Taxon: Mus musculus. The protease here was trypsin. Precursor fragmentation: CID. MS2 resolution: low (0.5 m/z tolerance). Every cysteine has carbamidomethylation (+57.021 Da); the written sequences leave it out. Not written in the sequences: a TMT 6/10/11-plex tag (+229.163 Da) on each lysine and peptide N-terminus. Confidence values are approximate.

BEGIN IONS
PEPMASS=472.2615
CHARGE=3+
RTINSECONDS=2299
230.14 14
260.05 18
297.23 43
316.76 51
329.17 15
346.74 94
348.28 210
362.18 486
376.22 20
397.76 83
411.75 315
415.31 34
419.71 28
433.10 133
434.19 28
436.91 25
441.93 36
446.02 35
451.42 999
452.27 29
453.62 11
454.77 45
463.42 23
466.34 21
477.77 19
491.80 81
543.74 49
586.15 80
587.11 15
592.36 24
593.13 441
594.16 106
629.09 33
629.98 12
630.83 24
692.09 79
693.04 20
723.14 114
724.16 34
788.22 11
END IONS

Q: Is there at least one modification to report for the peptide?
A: No reportable modification.

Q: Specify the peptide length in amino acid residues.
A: Number of residues: 8.

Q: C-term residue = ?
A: It is lysine (K).

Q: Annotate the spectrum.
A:
362.18: b4++
593.13: y3
411.75: b5++
433.10: y2
723.14: b4
594.16: y3 iso1
346.74: y4++
491.80: b6++
586.15: b3
692.09: y4
543.74: y7++
724.16: b4 iso1
434.19: y2 iso1
376.22: y1
693.04: y4 iso1
587.11: b3 iso1

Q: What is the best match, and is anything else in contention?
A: VPCHVCGK
Assignment confidence: secure, 99%
Lower-ranked matches: none in contention

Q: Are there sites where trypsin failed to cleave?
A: No missed sites.

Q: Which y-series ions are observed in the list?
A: y1, y2, y3, y4 and y7.